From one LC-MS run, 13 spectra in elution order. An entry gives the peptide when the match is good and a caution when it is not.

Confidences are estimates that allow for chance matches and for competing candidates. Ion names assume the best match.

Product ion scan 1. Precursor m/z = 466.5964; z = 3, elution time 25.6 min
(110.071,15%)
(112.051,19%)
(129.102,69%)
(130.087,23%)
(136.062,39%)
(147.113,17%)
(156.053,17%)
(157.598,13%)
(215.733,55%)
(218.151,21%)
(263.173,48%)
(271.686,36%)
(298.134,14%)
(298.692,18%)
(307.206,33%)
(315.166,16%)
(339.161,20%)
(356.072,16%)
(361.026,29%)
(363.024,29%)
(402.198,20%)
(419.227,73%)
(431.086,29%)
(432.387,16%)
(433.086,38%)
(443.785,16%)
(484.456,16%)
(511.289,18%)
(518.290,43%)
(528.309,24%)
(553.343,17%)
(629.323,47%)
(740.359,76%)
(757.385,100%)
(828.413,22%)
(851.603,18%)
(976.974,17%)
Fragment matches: 757.385 is y7 | 740.359 is y7-17 | 419.227 is y4 | 129.102 is b2(2+) | 629.323 is y6 | 518.290 is y5 | 130.087 is y1-17 | 828.413 is y8 | 218.151 is y2 | 402.198 is y4-17 | 147.113 is y1 | 553.343 is b5-17 | 315.166 is y6(2+)
Proposed peptide: KKAEIAQQ[Ammonia-loss]VSNAK (very low) / KKAEIAQ[Ammonia-loss]QVSNAK (very low)

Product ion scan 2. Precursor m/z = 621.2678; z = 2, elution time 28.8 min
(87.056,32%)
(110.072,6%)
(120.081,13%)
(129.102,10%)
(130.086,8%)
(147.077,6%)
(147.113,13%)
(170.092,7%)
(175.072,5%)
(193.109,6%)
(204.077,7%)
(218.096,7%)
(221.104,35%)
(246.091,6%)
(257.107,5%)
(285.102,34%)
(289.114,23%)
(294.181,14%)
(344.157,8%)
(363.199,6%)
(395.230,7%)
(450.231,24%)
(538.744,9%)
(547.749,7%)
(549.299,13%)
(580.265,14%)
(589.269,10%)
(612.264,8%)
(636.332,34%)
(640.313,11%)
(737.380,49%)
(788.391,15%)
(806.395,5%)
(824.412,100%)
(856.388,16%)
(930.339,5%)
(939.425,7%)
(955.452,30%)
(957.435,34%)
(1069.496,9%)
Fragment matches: 221.104 is b2-64 | 957.435 is y8 | 285.102 is b2 | 856.388 is y7 | 294.181 is y2 | 147.113 is y1 | 120.081 is imm F | 640.313 is y5 | 589.269 is parent-64(2+) | 129.102 is y1-18 | 538.744 is y9-18(2+) | 612.264 is parent-18(2+) | 130.086 is y1-17 | 547.749 is y9(2+) | 939.425 is y8-18 | 395.230 is y3 | 110.072 is imm H | 257.107 is a2 | 930.339 is b8-18
Proposed peptide: M[Oxidation]HTTDC[Propionamide]ATFK (moderate)

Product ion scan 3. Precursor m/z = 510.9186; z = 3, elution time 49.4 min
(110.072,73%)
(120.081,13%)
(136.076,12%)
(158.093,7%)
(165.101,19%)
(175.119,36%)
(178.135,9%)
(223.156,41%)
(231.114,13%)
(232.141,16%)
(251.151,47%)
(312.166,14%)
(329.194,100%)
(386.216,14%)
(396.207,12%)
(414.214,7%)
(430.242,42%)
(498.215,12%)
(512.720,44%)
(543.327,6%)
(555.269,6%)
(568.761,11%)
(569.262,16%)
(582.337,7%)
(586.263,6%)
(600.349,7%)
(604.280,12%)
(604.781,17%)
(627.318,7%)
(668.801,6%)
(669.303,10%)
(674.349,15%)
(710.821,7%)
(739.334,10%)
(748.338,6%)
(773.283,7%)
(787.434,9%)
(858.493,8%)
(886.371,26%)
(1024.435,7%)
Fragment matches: 110.072 is imm H | 175.119 is y1 | 674.349 is y6 | 120.081 is imm F | 787.434 is y7 | 627.318 is y13(2+) | 158.093 is y1-17 | 586.263 is b12(2+)
Proposed peptide: EFGSGGHAIGEELAR as its M+1 isotope (moderate)

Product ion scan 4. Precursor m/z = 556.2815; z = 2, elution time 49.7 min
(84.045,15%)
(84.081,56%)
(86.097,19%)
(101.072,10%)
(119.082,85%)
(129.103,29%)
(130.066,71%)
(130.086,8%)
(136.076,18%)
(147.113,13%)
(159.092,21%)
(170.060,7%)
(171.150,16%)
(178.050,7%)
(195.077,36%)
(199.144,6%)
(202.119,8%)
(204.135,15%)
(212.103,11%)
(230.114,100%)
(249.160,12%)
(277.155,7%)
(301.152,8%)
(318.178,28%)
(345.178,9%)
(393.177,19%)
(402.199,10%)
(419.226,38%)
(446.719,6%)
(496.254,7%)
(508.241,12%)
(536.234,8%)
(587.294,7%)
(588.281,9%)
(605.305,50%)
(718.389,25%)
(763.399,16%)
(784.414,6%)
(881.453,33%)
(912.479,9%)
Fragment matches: 230.114 is b2 | 84.081 is imm K-17 | 605.305 is y5 | 419.226 is y4 | 881.453 is y7 | 129.103 is y1-18 | 318.178 is y3 | 718.389 is y6 | 159.092 is imm W | 86.097 is imm L/I | 393.177 is b3 | 136.076 is imm Y | 204.135 is y2 | 84.045 is imm Q-17 | 147.113 is y1 | 249.160 is YI-28 internal | 212.103 is b2-18 | 101.072 is imm Q | 402.199 is y4-17 | 588.281 is y5-17 | 202.119 is a2 | 130.086 is y1-17 | 301.152 is y3-17 | 587.294 is y5-18 | 277.155 is YI internal | 496.254 is y8-18(2+)
Proposed peptide: TQYIWTNGK as its M+1 isotope (very high)

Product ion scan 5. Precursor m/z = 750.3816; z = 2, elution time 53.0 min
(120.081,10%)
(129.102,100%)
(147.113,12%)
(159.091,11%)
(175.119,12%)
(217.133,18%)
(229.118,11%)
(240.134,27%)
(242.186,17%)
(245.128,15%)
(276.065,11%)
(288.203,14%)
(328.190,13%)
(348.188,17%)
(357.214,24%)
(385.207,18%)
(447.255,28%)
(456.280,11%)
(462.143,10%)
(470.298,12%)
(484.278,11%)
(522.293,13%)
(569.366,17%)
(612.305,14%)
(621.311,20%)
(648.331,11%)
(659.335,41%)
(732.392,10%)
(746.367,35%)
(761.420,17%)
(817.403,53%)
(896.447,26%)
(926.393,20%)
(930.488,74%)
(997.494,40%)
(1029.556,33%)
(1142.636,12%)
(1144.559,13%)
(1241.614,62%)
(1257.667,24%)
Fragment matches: 1241.614 is y11 | 997.494 is y9 | 240.134 is b2-18 | 896.447 is y8 | 621.311 is y11(2+) | 612.305 is y11-18(2+) | 1144.559 is y10 | 175.119 is y1 | 648.331 is y6 | 120.081 is imm F
Proposed peptide: KEPFTFTTSEGVR as its M+1 isotope (very high)

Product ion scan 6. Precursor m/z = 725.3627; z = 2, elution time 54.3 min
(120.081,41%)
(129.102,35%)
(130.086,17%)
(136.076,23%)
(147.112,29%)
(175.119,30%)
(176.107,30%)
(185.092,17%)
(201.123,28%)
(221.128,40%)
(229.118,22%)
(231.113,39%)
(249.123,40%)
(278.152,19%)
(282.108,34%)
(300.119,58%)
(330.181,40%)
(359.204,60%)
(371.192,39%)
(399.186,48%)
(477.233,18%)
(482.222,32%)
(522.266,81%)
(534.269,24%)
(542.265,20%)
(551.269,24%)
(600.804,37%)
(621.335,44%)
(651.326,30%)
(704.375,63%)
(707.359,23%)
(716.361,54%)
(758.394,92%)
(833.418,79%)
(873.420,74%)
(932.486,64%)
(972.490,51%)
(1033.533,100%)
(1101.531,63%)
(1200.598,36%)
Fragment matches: 758.394 is y6 | 522.266 is y4 | 873.420 is y7 | 1101.531 is y9 | 359.204 is y3 | 972.490 is y8 | 621.335 is y5 | 120.081 is imm F | 330.181 is b3-18 | 221.128 is a2 | 249.123 is b2 | 231.113 is b2-18 | 600.804 is y10(2+) | 1200.598 is y10 | 175.119 is y1 | 651.326 is y11(2+) | 201.123 is TV internal | 551.269 is y9(2+) | 136.076 is imm Y | 229.118 is VE internal | 542.265 is y9-18(2+) | 477.233 is b4 | 185.092 is PS internal
Proposed peptide: FTVEVDHVYPSR as its M+1 isotope (very high)

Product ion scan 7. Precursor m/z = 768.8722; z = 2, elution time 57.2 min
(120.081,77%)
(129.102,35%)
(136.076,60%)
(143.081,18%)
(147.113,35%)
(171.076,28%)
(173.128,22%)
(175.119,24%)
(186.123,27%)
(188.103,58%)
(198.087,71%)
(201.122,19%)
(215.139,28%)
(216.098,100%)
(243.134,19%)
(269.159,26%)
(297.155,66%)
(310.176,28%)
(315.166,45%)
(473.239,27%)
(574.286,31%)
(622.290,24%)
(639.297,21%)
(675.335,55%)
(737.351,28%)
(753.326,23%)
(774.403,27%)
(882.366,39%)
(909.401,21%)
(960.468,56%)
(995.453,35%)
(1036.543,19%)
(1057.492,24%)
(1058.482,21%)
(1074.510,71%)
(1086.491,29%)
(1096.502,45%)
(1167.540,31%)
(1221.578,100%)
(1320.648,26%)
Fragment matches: 1221.578 is y10 | 216.098 is b2 | 120.081 is imm F | 198.087 is b2-18 | 1074.510 is y9 | 297.155 is b3-18 | 136.076 is imm Y | 188.103 is a2 | 960.468 is y8 | 675.335 is y5 | 315.166 is b3 | 129.102 is y1-18 | 147.113 is y1 | 574.286 is y4 | 310.176 is y2 | 774.403 is y6 | 473.239 is y3 | 1320.648 is y11 | 1057.492 is y9-17 | 173.128 is TV-28 internal | 201.122 is TV internal
Proposed peptide: NTVFNGEVTTYYK as its M+1 isotope (very high)

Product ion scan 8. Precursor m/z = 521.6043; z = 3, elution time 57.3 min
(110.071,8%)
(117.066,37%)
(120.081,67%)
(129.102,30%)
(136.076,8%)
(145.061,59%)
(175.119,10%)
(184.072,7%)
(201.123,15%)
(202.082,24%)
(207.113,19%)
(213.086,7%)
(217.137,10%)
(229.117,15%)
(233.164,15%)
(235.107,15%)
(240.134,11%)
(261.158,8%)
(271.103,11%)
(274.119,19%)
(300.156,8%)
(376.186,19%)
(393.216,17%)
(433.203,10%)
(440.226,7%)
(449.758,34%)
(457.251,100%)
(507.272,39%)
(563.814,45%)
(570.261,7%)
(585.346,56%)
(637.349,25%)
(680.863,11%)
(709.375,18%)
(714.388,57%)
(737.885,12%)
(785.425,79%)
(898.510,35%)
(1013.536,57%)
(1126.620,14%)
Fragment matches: 457.251 is y4 | 785.425 is y7 | 120.081 is imm F | 145.061 is b2 | 1013.536 is y9 | 714.388 is y6 | 585.346 is y5 | 563.814 is y10(2+) | 507.272 is y9(2+) | 117.066 is a2 | 898.510 is y8 | 449.758 is y8(2+) | 637.349 is y11(2+) | 202.082 is b3 | 207.113 is SF-28 internal | 376.186 is FLD internal | 709.375 is y13(2+) | 393.216 is y7(2+) | 233.164 is FL-28 internal | 235.107 is SF internal | 201.123 is LD-28 internal | 229.117 is LD internal | 1126.620 is y10 | 737.885 is y14(2+) | 271.103 is b4-18 | 680.863 is y12(2+) | 175.119 is y1 | 261.158 is FL internal | 300.156 is DLA internal | 440.226 is y4-17 | 184.072 is b3-18
Proposed peptide: SGGSFLDLAEKPNAR as its M+1 isotope (very high)

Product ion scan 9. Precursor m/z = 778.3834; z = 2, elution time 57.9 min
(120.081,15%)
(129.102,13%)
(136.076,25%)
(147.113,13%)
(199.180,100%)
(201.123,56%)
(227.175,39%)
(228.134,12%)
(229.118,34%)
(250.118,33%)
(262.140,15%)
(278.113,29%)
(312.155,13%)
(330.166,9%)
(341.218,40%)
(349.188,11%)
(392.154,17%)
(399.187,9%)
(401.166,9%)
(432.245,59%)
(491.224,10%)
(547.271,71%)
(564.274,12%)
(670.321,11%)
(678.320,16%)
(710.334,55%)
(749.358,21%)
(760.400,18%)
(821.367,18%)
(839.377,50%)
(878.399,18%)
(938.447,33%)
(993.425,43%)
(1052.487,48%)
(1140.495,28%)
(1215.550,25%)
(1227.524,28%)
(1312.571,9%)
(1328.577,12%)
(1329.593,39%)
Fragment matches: 199.180 is a2 | 547.271 is y5 | 432.245 is y4 | 201.123 is VE-28 internal | 710.334 is y6 | 839.377 is y7 | 1052.487 is y9 | 341.218 is b3 | 227.175 is b2 | 1329.593 is y11 | 229.118 is VE internal | 938.447 is y8 | 250.118 is NY-28 internal | 278.113 is NY internal | 136.076 is imm Y | 1215.550 is y10 | 821.367 is y7-18 | 392.154 is NYN internal | 262.140 is y2 | 147.113 is y1 | 129.102 is y1-18 | 228.134 is IN internal | 491.224 is NYNV internal | 1312.571 is y11-17 | 401.166 is N[Deamidated]GLD internal
Proposed peptide: LINYNVEYN[Deamidated]GLDK (very high)

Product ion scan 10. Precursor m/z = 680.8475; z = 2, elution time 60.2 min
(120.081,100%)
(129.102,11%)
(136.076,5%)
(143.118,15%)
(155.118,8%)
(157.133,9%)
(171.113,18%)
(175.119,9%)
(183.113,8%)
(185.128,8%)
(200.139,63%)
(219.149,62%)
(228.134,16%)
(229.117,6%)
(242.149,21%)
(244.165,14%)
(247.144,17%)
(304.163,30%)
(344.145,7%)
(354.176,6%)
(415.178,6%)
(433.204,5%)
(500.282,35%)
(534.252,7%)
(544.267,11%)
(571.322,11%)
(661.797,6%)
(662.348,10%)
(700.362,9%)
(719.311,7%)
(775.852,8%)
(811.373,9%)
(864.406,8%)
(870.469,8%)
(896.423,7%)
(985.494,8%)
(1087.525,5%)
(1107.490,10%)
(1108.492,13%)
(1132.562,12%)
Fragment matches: 120.081 is imm F | 200.139 is a2 | 500.282 is y4 | 171.113 is GI internal | 228.134 is b2 | 143.118 is GI-28 internal | 1132.562 is y10 | 129.102 is y1-18 | 571.322 is y5 | 700.362 is y6 | 985.494 is y9 | 870.469 is y8 | 354.176 is PQQ internal | 433.204 is IFDG internal
Proposed peptide: NIFDGIEAPQQK as its M+1 isotope (very high)

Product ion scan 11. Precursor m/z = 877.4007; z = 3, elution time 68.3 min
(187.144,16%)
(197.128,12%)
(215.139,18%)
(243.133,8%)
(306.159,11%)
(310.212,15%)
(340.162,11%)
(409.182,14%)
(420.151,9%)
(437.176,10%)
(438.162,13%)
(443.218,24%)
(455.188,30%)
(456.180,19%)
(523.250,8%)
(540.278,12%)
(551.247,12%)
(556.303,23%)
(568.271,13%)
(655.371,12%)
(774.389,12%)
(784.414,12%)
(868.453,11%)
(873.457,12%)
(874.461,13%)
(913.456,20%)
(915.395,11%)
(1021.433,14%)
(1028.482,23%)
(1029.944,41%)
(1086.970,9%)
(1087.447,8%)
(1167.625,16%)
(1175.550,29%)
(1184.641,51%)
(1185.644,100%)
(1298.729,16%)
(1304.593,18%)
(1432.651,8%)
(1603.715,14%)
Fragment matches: 1029.944 is y17(2+) | 455.188 is NPDQ internal | 1175.550 is y9 | 443.218 is y3 | 556.303 is y4 | 1028.482 is y8 | 913.456 is y7 | 1304.593 is y10 | 215.139 is b2 | 187.144 is a2 | 310.212 is b3-18 | 1021.433 is y17-17(2+) | 1603.715 is y13 | 655.371 is y5 | 197.128 is b2-18 | 784.414 is y6 | 306.159 is y2 | 915.395 is y15-17(2+) | 1086.970 is y18(2+) | 1432.651 is y11 | 243.133 is LE internal
Proposed peptide: ITLENPDQDGNQEFDEEVLHMR as its M+1 isotope (very high)

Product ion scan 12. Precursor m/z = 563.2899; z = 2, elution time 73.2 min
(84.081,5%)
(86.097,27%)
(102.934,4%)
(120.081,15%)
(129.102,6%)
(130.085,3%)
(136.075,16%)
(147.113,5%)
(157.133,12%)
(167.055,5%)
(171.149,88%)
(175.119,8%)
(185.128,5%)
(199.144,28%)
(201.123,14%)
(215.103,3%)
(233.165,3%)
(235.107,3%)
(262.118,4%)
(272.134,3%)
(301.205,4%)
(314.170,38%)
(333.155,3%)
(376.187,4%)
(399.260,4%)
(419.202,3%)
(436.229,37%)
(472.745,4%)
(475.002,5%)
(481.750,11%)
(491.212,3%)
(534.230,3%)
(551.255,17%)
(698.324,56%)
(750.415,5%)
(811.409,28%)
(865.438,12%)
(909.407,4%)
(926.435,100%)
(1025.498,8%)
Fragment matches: 926.435 is y7 | 171.149 is a2 | 698.324 is y5 | 314.170 is b3 | 436.229 is y3 | 811.409 is y6 | 199.144 is b2 | 86.097 is imm L/I | 551.255 is y4 | 120.081 is imm F | 175.119 is y1 | 1025.498 is y8 | 262.118 is FN internal | 909.407 is y7-17 | 376.187 is DIF internal | 272.134 is y2-17 | 419.202 is y3-17 | 534.230 is y4-17 | 491.212 is DIFD internal | 215.103 is VD internal
Proposed peptide: VVDIFDFNR as its M+1 isotope (very high)

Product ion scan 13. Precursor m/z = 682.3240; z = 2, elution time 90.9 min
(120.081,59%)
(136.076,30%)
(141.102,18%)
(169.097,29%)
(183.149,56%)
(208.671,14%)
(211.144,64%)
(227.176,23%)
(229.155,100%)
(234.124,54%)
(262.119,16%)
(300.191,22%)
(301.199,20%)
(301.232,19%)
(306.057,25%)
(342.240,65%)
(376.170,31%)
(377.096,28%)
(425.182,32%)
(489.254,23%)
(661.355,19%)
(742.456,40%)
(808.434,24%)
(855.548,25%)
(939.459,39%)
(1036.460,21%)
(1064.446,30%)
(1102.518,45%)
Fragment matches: 120.081 is imm F | 234.124 is a2 | 1102.518 is y9 | 939.459 is y8 | 425.182 is b3 | 376.170 is MFP internal | 136.076 is imm Y | 1064.446 is b8 | 808.434 is y7 | 489.254 is MFPI internal | 300.191 is y3 | 1036.460 is a8 | 661.355 is y6 | 262.119 is b2
Proposed peptide: NFYMFPIEPAI with a sodium ion in place of a proton (+21.982 Da); the site is not settled (high)

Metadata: Sample source (organism): Segatella baroniae B14. Experimental condition: strain: B14; material: cells; medium: M2-B. Protease: trypsin. The mass spectrometer used was Q Exactive HF, with HCD as the fragmentation method.